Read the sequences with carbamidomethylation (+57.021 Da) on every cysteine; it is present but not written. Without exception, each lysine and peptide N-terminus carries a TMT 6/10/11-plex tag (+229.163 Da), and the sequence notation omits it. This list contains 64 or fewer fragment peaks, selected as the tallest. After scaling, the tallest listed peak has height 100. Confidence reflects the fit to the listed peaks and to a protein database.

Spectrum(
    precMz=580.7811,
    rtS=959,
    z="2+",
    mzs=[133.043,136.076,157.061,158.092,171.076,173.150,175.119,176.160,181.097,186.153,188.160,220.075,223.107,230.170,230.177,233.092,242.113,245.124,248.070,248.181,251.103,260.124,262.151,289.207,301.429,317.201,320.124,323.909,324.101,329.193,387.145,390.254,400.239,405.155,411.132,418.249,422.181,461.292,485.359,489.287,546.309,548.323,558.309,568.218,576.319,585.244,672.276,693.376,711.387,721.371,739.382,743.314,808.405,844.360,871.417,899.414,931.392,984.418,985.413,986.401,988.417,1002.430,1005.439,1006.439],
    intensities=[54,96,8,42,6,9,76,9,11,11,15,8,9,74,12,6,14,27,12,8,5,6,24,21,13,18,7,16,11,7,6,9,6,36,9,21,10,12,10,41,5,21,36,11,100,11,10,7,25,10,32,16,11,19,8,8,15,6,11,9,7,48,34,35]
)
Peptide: STASYCSR
Confidence in the match: 99%
Modified residues: only the fixed ones
Formula: C44[13C]4H78N13[15N]O17S
Monoisotopic mass: 1159.5495 Da
Precursor error: -1.6 ppm
Matched intensity: 74%
Bonds covered: 7 of 7
Taxon: Mus musculus
Neutral mass: 1159.548 Da
Stretches of unproven order: none
Ions assigned: b4 = 576.319, imm Y = 136.076, y1 = 175.119, whole tag = 230.170, imm C(cam) = 133.043, y1-NH3 = 158.092, b3 = 489.287, b4-H2O = 558.309, y3-NH3 = 405.155, b5 = 739.382, y2-NH3 = 245.124, a5 = 711.387, y2 = 262.151, a1 = 289.207, a4 = 548.323, b2 = 418.249, y7 = 844.360, b1 = 317.201, y6 = 743.314, int. TAS-H2O = 242.113, int. CS = 248.070, a3 = 461.292, y4 = 585.244, y4-NH3 = 568.218, int. YC = 324.101, b5-H2O = 721.371, y3 = 422.181, y5 = 672.276, int. SYC = 411.132, a2 = 390.254, int. SY-CO = 223.107, int. CS-CO = 220.075, a6 = 871.417, b6 = 899.414, int. TAS = 260.124, b2-H2O = 400.239, int. SY-H2O = 233.092, int. SY = 251.103

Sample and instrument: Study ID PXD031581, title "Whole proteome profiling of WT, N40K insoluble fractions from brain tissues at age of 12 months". Organism(s): Mus musculus. Insoluble proteome of hippocampus from 12-month-old wild-type and N40K transgenic mice (splicing-related Alzheimer's disease model) was profiled to find protein changes in insoluble fractions. Samples were TMT-multiplexed and fractionated by basic pH reverse-phase chromatography before LC-MS/MS. Sample details: run type: fraction series; material: hippocampus; time: 12 months of age; extract: RIPA-insoluble fraction (8 M urea, 2% SDS); tmt mix: wild type and N40K transgenic; fraction: 30. The proteins had been digested by trypsin. Instrument: Q Exactive HF (fragmentation by HCD).